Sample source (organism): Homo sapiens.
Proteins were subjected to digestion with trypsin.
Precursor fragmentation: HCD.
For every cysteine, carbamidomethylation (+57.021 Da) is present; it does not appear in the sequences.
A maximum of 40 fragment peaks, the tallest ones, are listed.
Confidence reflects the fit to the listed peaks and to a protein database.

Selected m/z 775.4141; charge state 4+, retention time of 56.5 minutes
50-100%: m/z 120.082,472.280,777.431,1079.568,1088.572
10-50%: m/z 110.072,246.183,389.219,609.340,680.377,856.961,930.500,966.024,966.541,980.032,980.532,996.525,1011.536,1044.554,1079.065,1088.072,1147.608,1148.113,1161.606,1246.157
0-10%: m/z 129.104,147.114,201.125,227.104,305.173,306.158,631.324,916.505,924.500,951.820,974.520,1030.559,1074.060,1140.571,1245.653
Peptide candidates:
#1 LDEEFQAQQRRVVIFVESFPAHPEVK 90%
Mods: none
Molecular formula: C141H216N38O41
Monoisotopic mass: 3097.5985 Da
Share of listed intensity explained: 88%
Protein: Tigger transposable element-derived protein 4 (TIGD4, Q8IY51)
Taxon: Homo sapiens
Measured neutral mass: 3097.627 Da
Order taken from the database: L1-I14, P23-E24
Annotated peaks: 147.114 [y(1)], 246.183 [y(2)], 472.280 [y(4)], 609.340 [y(5)], 305.173 [y(5)++], 680.377 [y(6)], 777.431 [y(7)], 389.219 [y(7)++], 924.500 [y(8)], 1011.536 [y(9)], 1140.571 [y(10)], 856.961 [b(14)++], 930.500 [b(15)++], 980.032 [b(16)++], 1044.554 [b(17)++], 1088.072 [b(18)++], 1161.606 [b(19)++], 1245.653 [b(21)++], 951.820 [b(24)+++], 129.104 [y(1)-H2O], 1079.065 [b(18)-H2O++], 201.125 [a(2)], 227.104 [internal-PE], 306.158 [internal-PAH], 631.324 [internal-PAHPEV], 110.072 [Imm-H], 120.082 [Imm-F], 980.532 [b(16)++ M+1], 1079.568 [b(18)-H2O++ M+1], 1088.572 [b(18)++ M+1], 1246.157 [b(21)++ M+1]